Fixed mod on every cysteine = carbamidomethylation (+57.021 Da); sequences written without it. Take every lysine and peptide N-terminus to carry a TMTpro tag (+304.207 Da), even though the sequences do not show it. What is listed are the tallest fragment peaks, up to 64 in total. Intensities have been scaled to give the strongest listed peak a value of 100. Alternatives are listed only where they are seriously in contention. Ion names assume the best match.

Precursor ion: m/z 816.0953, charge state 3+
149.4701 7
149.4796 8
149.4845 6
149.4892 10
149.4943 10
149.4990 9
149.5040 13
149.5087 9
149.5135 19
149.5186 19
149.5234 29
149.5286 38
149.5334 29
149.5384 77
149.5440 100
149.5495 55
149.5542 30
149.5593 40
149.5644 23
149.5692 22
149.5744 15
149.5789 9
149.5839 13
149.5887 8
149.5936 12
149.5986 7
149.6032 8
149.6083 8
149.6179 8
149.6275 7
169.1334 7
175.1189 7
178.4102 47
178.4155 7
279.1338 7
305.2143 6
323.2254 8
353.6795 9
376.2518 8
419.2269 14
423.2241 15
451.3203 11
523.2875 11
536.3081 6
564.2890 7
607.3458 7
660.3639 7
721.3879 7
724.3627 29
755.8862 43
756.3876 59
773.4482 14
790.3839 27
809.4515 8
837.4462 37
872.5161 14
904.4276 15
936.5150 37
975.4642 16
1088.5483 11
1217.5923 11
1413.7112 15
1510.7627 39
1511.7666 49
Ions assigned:
175.1189 y1 +R
564.2890 y4 +NQF
790.3839 y6 +PE
904.4276 y7 +N
975.4642 y8 +A
1088.5483 y9 +L
1217.5923 y10 +E
1413.7112 y12 +PV
1510.7627 y13 +P
755.8862 y13++
376.2518 b1 +A
523.2875 b2 +M(ox)
724.3627 b4 +SN
837.4462 b5 +L
936.5150 b6 +V
660.3639 b4-CH4SO
773.4482 b5-CH4SO
872.5161 b6-CH4SO
809.4515 a5
423.2241 internal-PPVE
536.3081 internal-PPVEL
607.3458 internal-PPVELA
305.2143 whole tag
756.3876 y13++ isotope
1511.7666 y13 isotope
Best hit: AM(ox)SNLVPPVELANPENQFR
Posterior probability: 99%
Also possible: none close
Monoisotopic mass: 2445.2647 Da | Share of listed intensity explained: 40% | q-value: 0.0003 | Order taken from the database: S3-N4, P8-V9, P14-E15, N16-F18

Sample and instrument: Sample source (organism): Homo sapiens. Conditions of this sample: strain: HCT116; material: cell lysate; extract: soluble fraction after 48-58 °C heat gradient; multiplexed treatments: water control, O-acetyl-ADP-ribose, ADP-ribose, nicotinamide, NAD, AMP (1 mM each). The digestion used trypsin. Instrument = Orbitrap Fusion Lumos; fragmentation = HCD.